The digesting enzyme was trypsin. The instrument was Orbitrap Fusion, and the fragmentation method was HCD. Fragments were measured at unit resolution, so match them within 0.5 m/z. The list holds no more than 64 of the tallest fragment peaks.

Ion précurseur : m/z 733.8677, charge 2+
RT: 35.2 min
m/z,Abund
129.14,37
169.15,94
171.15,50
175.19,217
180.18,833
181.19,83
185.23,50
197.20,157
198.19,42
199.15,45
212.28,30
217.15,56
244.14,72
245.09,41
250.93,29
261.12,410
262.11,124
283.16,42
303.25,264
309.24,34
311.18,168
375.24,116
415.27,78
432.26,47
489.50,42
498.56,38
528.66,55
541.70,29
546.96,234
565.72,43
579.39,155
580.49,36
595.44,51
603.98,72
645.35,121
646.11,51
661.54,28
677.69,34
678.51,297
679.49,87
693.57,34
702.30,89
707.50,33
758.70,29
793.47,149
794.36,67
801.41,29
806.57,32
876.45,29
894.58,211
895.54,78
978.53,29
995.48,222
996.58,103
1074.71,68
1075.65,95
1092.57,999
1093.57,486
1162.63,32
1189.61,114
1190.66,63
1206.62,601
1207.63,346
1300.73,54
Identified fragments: 175.19 y1, 244.14 b2-NH3, 261.12 b2, 303.25 y2, 375.24 b3, 415.27 y3-NH3, 432.26 y3, 546.96 y9++, 579.39 y4, 580.49 y4 iso1, 603.98 y10++, 678.51 y5, 679.49 y5 iso1, 793.47 y6, 794.36 y6 iso1, 876.45 y7-H2O, 894.58 y7, 895.54 y7 iso1, 978.53 y8-NH3, 995.48 y8, 996.58 y8 iso1, 1074.71 y9-H2O, 1075.65 y9-NH3, 1092.57 y9, 1093.57 y9 iso1, 1189.61 y10-NH3, 1190.66 y10-NH3 iso1, 1206.62 y10, 1207.63 y10 iso1
First choice: LM(+15.99)NPTTDVFEKR
Confidence: 99%
Not ruled out: none found
Mods: oxidation on M2
Molecular formula: C63H103N17O21S
Monoisotopic mass: 1465.7235 Da
Precursor error: -1.8 ppm
Matched intensity: 68%
Cleavages seen: 10 of 11
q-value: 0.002